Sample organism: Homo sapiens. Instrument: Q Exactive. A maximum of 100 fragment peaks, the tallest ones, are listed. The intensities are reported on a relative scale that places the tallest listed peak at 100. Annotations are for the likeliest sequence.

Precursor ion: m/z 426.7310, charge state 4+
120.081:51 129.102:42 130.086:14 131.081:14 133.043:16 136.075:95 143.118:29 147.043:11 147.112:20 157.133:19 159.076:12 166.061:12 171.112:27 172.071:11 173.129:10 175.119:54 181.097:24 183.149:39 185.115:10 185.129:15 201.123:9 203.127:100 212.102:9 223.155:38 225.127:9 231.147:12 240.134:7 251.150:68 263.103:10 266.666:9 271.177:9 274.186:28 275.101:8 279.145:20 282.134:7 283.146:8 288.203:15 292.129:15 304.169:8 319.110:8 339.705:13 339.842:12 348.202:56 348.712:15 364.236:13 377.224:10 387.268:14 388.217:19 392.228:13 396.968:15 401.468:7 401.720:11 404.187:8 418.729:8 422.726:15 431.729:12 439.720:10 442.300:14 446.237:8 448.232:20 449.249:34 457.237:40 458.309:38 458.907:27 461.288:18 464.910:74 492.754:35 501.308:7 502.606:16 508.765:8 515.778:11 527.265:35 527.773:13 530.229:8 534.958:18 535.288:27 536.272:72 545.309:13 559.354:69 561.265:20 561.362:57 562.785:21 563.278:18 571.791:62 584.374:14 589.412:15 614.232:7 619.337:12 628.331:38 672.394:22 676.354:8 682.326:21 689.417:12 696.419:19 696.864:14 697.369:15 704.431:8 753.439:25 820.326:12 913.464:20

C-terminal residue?
R (arginine).

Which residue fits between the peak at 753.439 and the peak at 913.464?
Delta = 160.025; match: cysteine (C) with carbamidomethylation (residue mass 160.031).

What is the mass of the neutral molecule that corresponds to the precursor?
1702.895 Da = 4 × (m/z − 1.00728).

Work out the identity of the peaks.
* 175.119 = y1
* 288.203 = y2
* 387.268 = y3
* 458.309 = y4
* 559.354 = y5
* 696.419 = y6
* 348.712 = y6(2+)
* 753.439 = y7
* 377.224 = y7(2+)
* 913.464 = y8
* 457.237 = y8(2+)
* 492.754 = y9(2+)
* 536.272 = y10(2+)
* 571.791 = y11(2+)
* 628.331 = y12(2+)
* 696.864 = y13(2+)
* 464.910 = y13(3+)
* 502.606 = y14(3+)
* 534.958 = y15(3+)
* 401.468 = y15(4+)
* 449.249 = b4
* 225.127 = b4(2+)
* 271.177 = y2-NH3
* 339.705 = y6-H2O(2+)
* 448.232 = y8-H2O(2+)
* 527.265 = y10-H2O(2+)
* 562.785 = y11-H2O(2+)
* 563.278 = y11-NH3(2+)
* 619.337 = y12-H2O(2+)
* 181.097 = b2-H2O
* 171.112 = a2
* 319.110 = internal SAC[Carbamidomethyl]
* 348.202 = internal PIH
* 364.236 = internal IHL
* 461.288 = internal PIHL
* 133.043 = immonium C(cam)
* 401.720 = y15(4+) isotope
* 527.773 = y10-H2O(2+) isotope
* 535.288 = y15(3+) isotope
* 697.369 = y13(2+) isotope

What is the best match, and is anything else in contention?
1) TPIHLASAC[Carbamidomethyl]GHTAVLR, 99%